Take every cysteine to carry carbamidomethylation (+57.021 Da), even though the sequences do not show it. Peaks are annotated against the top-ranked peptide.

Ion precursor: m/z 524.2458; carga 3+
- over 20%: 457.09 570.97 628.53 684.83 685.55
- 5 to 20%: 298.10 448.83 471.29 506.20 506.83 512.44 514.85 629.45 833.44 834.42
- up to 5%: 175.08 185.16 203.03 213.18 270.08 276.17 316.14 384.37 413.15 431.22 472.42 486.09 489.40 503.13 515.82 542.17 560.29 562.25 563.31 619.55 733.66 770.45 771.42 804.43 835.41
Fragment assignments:
* 185.16 = b2-H2O
* 203.03 = b2
* 298.10 = b3-H2O
* 316.14 = b3
* 384.37 = y8^2+
* 431.22 = b4
* 448.83 = y9^2+
* 457.09 = y13^3+
* 471.29 = y5
* 472.42 = y5 isotope
* 506.20 = y10^2+
* 560.29 = b5
* 570.97 = y11^2+
* 628.53 = y12^2+
* 684.83 = y13^2+
* 804.43 = b7
Top candidate: DSLDEDEPAKPAAGR
Conf.: 0.99
Chemical formula: C64H103N19O27; Share of listed intensity explained: 66%; Backbone bonds with an ion: 7 of 14; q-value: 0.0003; Precursor neutral mass: 1569.716 Da

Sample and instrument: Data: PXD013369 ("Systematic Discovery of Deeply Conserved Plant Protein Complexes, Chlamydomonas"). organism=Chlamydomonas reinhardtii. Conditions of this sample: run type: fraction series; strain: UTEX 2337 (cell wall-less); material: whole cells; extract: nuclear extract (CelLytic PN kit); method: size exclusion fractionation (BioSep-SEC-s4000), Orbitrap Fusion; fraction: 34. Peptides were generated by digestion with trypsin. Expect fragment mass errors of up to 0.5 m/z.